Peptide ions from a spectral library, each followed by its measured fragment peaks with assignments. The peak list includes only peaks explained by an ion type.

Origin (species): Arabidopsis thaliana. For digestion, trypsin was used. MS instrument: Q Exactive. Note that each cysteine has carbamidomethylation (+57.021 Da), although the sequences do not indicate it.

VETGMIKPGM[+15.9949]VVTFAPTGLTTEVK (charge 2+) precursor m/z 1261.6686
476.272;38 <y4>
518.229;109 <b5>
577.322;51 <y5>
603.316;36 <a6>
613.298;38 <b6-H2O>
631.313;99 <b6>
747.423;25 <y7>
759.404;45 <b7>
856.466;25 <b8>
927.513;26 <y9-H2O>
945.525;299 <y9>
1016.563;144 <y10>
1115.613;52 <y22-CH4SO²⁺>
1147.615;67 <y22²⁺>
1159.597;32 <b11>
1163.641;69 <y11>
1229.667;821 <parent-CH4SO²⁺>
1252.651;93 <parent-H2O²⁺>
1264.668;127 <y12>
1359.705;31 <b13>
1363.747;88 <y13>
1442.765;33 <b14-CH4SO>
1462.819;50 <y14>
1506.767;46 <b14>
1513.803;100 <b15-CH4SO>
1577.806;292 <b15>
1699.928;883 <y17-CH4SO>
1745.919;62 <y17-H2O>
1763.926;1000 <y17>
1828.021;117 <y18-CH4SO>
1892.009;182 <y18>
Reliability: 0.99

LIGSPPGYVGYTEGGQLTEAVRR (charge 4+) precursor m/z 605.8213
515.286;26 <y9²⁺>
543.804;230 <y10²⁺>
599.326;24 <y11-H2O²⁺>
608.327;155 <y11²⁺>
622.361;61 <b7>
651.668;45 <y18³⁺>
658.849;346 <y12²⁺>
684.024;333 <y19³⁺>
714.382;17 <y6-NH3>
740.380;234 <y13²⁺>
759.889;71 <y14-H2O²⁺>
768.895;1000 <y14²⁺>
785.418;151 <b8>
818.429;161 <y15²⁺>
827.484;25 <y7-NH3>
899.957;39 <y16²⁺>
913.515;17 <a10>
928.468;111 <y17²⁺>
941.505;23 <b10>
967.985;39 <y18-H2O²⁺>
976.995;239 <y18²⁺>
Reliability: 0.99

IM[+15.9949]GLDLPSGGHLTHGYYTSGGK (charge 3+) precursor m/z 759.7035
449.236;56 <y5>
546.261;51 <b5>
612.301;64 <y6>
717.846;54 <y14²⁺>
738.377;102 <parent-CH4SO³⁺>
775.359;29 <y7>
800.879;138 <y16-H2O²⁺>
809.882;1000 <y16²⁺>
832.382;161 <y8>
857.416;34 <y17-H2O²⁺>
866.425;288 <y17²⁺>
923.942;326 <y18²⁺>
969.445;145 <y9>
980.478;50 <y19²⁺>
1070.492;189 <y10>
1082.513;50 <y21²⁺>
1183.583;109 <y11>
1521.714;92 <y15>
1618.767;488 <y16>
Reliability: 0.99